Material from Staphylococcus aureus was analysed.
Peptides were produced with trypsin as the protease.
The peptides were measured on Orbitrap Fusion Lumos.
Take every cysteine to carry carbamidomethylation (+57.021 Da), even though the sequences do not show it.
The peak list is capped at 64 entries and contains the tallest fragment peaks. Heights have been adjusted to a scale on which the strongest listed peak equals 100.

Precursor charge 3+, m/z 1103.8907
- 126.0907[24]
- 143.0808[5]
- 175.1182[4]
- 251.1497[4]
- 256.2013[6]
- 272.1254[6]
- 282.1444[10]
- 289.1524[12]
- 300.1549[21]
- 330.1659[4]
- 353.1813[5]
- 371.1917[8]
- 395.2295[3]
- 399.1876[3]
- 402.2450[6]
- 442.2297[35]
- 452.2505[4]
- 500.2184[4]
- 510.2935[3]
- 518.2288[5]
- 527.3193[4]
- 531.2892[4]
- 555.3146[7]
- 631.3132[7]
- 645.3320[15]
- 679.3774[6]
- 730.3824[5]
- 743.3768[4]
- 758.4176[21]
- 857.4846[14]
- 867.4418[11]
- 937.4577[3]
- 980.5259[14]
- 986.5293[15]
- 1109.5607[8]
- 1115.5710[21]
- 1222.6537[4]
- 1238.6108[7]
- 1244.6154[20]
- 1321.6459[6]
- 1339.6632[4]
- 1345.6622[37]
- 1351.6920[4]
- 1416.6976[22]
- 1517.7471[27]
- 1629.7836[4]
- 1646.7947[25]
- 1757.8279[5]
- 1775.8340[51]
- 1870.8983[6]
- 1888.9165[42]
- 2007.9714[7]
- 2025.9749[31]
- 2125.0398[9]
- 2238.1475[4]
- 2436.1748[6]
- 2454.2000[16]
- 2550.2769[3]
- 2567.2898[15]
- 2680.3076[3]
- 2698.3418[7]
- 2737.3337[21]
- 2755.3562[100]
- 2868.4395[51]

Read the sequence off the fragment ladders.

The precursor, m/z 1103.8907 with charge state 3+, has neutral mass 3308.650 Da.

y ions: C-terminus first, starting mass water plus a proton (19.018):
y1 175.1182: +156.1004 = R
y3 402.2450: +227.1268 = perhaps A + R, or L/I + N, or Q + V (order unknown)
y4 531.2892: +129.0442 = E
y5 645.3320: +114.0428 = N
y6 758.4176: +113.0856 = L/I
y7 857.4846: +99.0670 = V
y8 986.5293: +129.0447 = E
y9 1115.5710: +129.0417 = E
y10 1244.6154: +129.0444 = E
y11 1345.6622: +101.0468 = T
y12 1416.6976: +71.0354 = A
y13 1517.7471: +101.0495 = T
y14 1646.7947: +129.0476 = E
y15 1775.8340: +129.0393 = E
y16 1888.9165: +113.0825 = L/I
y17 2025.9749: +137.0584 = H
y18 2125.0398: +99.0649 = V
y ion 2454.2000: +329.1602 = a stretch of undetermined residues
y ion 2567.2898: +113.0898 = L/I
y ion 2698.3418: +131.0520 = M
y ion 2755.3562: +57.0144 = G
y ion 2868.4395: +113.0833 = L/I
Delta mass, final y ion to intact peptide (MH+): 441.22 = a stretch of undetermined residues

Beginning at a proton (1.007), read the b ions from the N-terminus:
b2 143.0808: +142.0735 = maybe A + A
b3 272.1254: +129.0446 = E
b ion 442.2297: +170.1043 = perhaps A + V, or G + L/I (order unknown)
b ion 555.3146: +113.0849 = L/I
b ion 743.3768: +188.0622 = perhaps G + M, or S + T (order unknown)

From these steps alone: (142.0735 Da)E(170.1043 Da)LGML(329.1602 Da)VHLEETATEEEVLNE(227.1268 Da)R. Read L as L or I.

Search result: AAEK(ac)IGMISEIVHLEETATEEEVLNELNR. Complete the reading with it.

- AA: calculated 142.074, observed 142.0735
- K(ac): calculated 170.106, observed 170.1043
- SEI: calculated 329.159, observed 329.1602
- LN: calculated 227.127, observed 227.1268
Its calculated mass is 3308.645 Da, and the precursor gives 3308.650.

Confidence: fairly high, 90%
Labelled peaks: y1 (175.1182), y3 (402.2450), y4 (531.2892), y5 (645.3320), y6 (758.4176), y7 (857.4846), y8 (986.5293), y9 (1115.5710), y10 (1244.6154), y11 (1345.6622), y12 (1416.6976), y13 (1517.7471), y14 (1646.7947), y15 (1775.8340), y16 (1888.9165), y17 (2025.9749), y18 (2125.0398), y19 (2238.1475), y21 (2454.2000), y22 (2567.2898), y23 (2698.3418), y24 (2755.3562), y25 (2868.4395), b2 (143.0808), b3 (272.1254), b4 (442.2297), b5 (555.3146), b7 (743.3768), y15-H2O (1757.8279), y16-H2O (1870.8983), y17-H2O (2007.9714), y22-NH3 (2550.2769), y23-H2O (2680.3076), y24-H2O (2737.3337), a5 (527.3193), internal HL (251.1497), internal EK(ac)-H2O (282.1444), internal EK(ac) (300.1549), internal ISE (330.1659), internal AEK(ac)-H2O (353.1813), internal AEK(ac) (371.1917), imm(K(ac)-NH3) (126.0907)